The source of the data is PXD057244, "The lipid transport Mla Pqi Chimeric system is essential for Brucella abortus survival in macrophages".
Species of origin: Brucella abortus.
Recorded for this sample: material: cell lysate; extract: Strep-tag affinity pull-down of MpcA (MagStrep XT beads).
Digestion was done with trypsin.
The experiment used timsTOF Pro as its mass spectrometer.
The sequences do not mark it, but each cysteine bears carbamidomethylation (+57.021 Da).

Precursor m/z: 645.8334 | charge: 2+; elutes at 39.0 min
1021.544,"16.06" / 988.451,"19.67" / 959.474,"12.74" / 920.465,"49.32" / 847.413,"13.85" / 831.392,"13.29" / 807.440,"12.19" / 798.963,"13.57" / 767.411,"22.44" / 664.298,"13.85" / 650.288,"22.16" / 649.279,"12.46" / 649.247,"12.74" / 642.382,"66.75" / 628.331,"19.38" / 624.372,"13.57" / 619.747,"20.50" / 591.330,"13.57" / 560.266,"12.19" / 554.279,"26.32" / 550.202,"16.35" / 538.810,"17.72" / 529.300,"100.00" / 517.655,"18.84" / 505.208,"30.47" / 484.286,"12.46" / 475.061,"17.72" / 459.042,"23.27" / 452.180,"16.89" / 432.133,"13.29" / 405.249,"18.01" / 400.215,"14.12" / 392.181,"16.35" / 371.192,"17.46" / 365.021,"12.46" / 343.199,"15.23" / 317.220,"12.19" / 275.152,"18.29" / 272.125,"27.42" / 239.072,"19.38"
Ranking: {"GVDVDYLPDLGK": 0.90}
Modifications: none
Monoisotopic mass: 1289.6503 Da
Precursor error: +1.5 ppm
Bonds covered: 5 of 11
Protein's organism: Brucella abortus
Precursor neutral mass: 1289.652 Da
Order taken from the database: G1-D3, D5-Y6, P8-D9, L10-K12
Annotated peaks:
b3+ 272.125
y3+ 317.220
a4+ 343.199
b4+ 371.192
int. DYL 392.181
y5+ 529.300
y6-H2O+ 624.372
y6+ 642.382
b6+ 649.279
y8+ 920.465